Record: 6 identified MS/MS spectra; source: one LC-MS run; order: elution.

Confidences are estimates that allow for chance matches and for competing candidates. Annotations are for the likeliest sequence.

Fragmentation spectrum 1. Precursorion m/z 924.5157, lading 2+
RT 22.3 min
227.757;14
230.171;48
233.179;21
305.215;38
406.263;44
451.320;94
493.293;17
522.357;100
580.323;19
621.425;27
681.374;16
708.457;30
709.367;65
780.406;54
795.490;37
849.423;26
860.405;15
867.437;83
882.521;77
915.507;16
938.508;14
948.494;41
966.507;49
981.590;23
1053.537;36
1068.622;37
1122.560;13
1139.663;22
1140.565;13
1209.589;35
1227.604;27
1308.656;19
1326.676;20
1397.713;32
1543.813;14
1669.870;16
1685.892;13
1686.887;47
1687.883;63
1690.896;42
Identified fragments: {"451.32": "y1 +K[+304.2071]", "522.36": "y2 +A", "621.43": "y3 +V", "708.46": "y4 +S", "795.49": "y5 +S", "882.52": "y6 +S", "981.59": "y7 +V", "1068.62": "y8 +S", "1139.66": "y9 +A", "406.26": "b1 +[+304.2071]-T", "493.29": "b2 +S", "580.32": "b3 +S", "709.37": "b4 +E", "780.41": "b5 +A", "867.44": "b6 +S", "966.51": "b7 +V", "1053.54": "b8 +S", "1140.57": "b9 +S", "1227.60": "b10 +S", "1326.68": "b11 +V", "1397.71": "b12 +A", "849.42": "b6-H2O", "948.49": "b7-H2O", "1122.56": "b9-H2O", "1209.59": "b10-H2O", "1308.66": "b11-H2O", "681.37": "a4", "938.51": "a7", "915.51": "p-H2O++", "305.22": "tag ion"}
Peptide candidates:
  [+304.2071]-TSSEASVSSSVAK[+304.2071] (prob. 0.99)
Calculated mass: 1847.0133 Da | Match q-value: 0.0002 | Neutral mass: 1847.017 Da

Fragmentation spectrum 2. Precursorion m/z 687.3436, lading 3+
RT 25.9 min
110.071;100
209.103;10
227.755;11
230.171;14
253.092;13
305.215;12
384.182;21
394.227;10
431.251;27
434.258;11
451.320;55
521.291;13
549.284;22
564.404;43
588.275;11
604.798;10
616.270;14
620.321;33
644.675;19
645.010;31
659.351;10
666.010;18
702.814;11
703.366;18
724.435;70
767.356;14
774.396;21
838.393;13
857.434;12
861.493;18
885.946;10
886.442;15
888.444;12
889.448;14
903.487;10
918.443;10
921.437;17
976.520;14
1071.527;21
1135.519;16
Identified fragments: {"451.32": "y1 +K[+304.2071]", "564.40": "y2 +L", "724.44": "y3 +C[+57.0215]", "861.49": "y4 +H", "431.25": "y4++", "976.52": "y5 +D", "434.26": "b1 +[+304.2071]-E", "549.28": "b2 +D", "620.32": "b3 +A", "767.36": "b4 +M[+15.9949]", "838.39": "b5 +A", "774.40": "b5-CH4SO", "921.44": "b6-CH4SO", "1135.52": "b8-CH4SO", "521.29": "a2", "666.01": "p-CH4SO+++", "253.09": "internal DH", "110.07": "H immonium", "305.22": "tag ion"}
Peptide candidates:
  [+304.2071]-EDAM[+15.9949]AM[+15.9949]VDHC[+57.0215]LK[+304.2071] (prob. 0.99)
Calculated mass: 2059.0034 Da | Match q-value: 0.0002 | Neutral mass: 2059.009 Da

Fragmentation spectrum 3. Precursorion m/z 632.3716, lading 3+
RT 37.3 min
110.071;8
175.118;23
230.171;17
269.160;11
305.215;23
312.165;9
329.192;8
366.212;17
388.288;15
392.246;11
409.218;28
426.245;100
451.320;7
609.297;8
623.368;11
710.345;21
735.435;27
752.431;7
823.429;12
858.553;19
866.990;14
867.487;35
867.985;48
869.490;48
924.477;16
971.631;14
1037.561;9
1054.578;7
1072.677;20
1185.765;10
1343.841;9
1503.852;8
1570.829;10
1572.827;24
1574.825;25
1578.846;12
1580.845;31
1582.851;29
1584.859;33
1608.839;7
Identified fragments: {"175.12": "y1 +R", "329.19": "y3 +PG", "426.25": "y4 +P", "858.55": "y5 +K[+304.2071]", "971.63": "y6 +L", "1072.68": "y7 +T", "1185.77": "y8 +L", "1343.84": "y10 +GT", "1503.85": "y11 +C[+57.0215]", "752.43": "y11++", "392.25": "b1 +[+304.2071]-S", "609.30": "b3 +C[+57.0215]G", "710.35": "b4 +T", "823.43": "b5 +L", "924.48": "b6 +T", "1037.56": "b7 +L", "735.44": "b8++ +K[+304.2071]", "312.17": "y3-NH3", "409.22": "y4-NH3", "305.22": "tag ion"}
Peptide candidates:
  [+304.2071]-SC[+57.0215]GTLTLK[+304.2071]PPGR (prob. 0.99)
Calculated mass: 1894.0955 Da | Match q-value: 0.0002 | Neutral mass: 1894.093 Da

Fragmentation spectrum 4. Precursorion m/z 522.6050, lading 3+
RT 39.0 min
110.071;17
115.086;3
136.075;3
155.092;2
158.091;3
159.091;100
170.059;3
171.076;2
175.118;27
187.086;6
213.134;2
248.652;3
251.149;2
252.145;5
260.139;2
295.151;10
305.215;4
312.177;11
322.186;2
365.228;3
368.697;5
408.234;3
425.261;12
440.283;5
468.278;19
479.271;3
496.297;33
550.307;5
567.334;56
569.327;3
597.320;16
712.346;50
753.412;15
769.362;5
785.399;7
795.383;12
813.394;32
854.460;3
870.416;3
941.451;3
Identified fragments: {"175.12": "y1 +R", "312.18": "y2 +H", "425.26": "y3 +L", "213.13": "y3++", "496.30": "y4 +A", "248.65": "y4++", "567.33": "y5 +A", "753.41": "y6 +W", "854.46": "y7 +T", "468.28": "b1 +[+304.2071]-Y", "597.32": "b2 +E", "712.35": "b3 +D", "813.39": "b4 +T", "158.09": "y1-NH3", "295.15": "y2-NH3", "408.23": "y3-NH3", "479.27": "y4-NH3", "550.31": "y5-NH3", "368.70": "y6-NH3++", "795.38": "b4-H2O", "440.28": "a1", "569.33": "a2", "785.40": "a4", "251.15": "internal LH", "322.19": "internal ALH", "110.07": "H immonium", "136.08": "Y immonium", "159.09": "W immonium", "305.22": "tag ion"}
Peptide candidates:
  [+304.2071]-YEDTWAALHR (prob. 0.99)
Calculated mass: 1564.7959 Da | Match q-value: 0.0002 | Neutral mass: 1564.793 Da

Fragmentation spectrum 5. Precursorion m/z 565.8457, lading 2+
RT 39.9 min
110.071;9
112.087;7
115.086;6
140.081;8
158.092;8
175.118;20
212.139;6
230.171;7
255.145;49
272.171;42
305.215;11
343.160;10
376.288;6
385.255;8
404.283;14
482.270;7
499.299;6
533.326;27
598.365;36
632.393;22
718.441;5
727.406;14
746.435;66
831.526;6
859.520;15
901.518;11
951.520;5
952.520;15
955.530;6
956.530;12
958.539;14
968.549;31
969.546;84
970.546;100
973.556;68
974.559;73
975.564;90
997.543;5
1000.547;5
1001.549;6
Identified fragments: {"175.12": "y1 +R", "272.17": "y2 +P", "385.26": "y3 +I", "499.30": "y4 +N", "598.37": "y5 +V", "727.41": "y6 +E", "404.28": "b1 +[+304.2071]-V", "533.33": "b2 +E", "632.39": "b3 +V", "746.44": "b4 +N", "859.52": "b5 +I", "158.09": "y1-NH3", "255.15": "y2-NH3", "482.27": "y4-NH3", "376.29": "a1", "718.44": "a4", "831.53": "a5", "343.16": "internal EVN", "112.09": "R-NH3 immonium", "305.22": "tag ion"}
Peptide candidates:
  [+304.2071]-VEVNIPR (prob. 0.99)
Calculated mass: 1129.6780 Da | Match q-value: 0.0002 | Neutral mass: 1129.677 Da

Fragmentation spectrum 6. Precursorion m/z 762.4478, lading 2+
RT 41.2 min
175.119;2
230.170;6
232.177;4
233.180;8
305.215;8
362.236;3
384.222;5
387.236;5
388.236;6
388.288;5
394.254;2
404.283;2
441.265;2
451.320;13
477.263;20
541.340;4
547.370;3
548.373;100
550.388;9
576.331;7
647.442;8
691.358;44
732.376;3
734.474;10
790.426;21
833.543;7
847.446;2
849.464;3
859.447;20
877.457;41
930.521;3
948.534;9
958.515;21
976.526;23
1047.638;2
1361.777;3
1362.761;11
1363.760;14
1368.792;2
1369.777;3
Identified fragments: {"451.32": "y1 +K[+304.2071]", "548.37": "y2 +P", "647.44": "y3 +V", "734.47": "y4 +S", "833.54": "y5 +V", "1047.64": "y7 +VD", "362.24": "b1 +[+304.2071]-G", "477.26": "b2 +D", "576.33": "b3 +V", "691.36": "b4 +D", "790.43": "b5 +V", "877.46": "b6 +S", "976.53": "b7 +V", "859.45": "b6-H2O", "958.52": "b7-H2O", "849.46": "a6", "948.53": "a7", "305.22": "tag ion"}
Peptide candidates:
  [+304.2071]-GDVDVSVPK[+304.2071] (prob. 0.99)
Calculated mass: 1522.8852 Da | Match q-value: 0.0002 | Neutral mass: 1522.881 Da

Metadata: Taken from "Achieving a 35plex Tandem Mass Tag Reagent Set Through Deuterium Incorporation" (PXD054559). The sample derives from Homo sapiens. The enzyme used for digestion was trypsin. Fragmentation technique: HCD.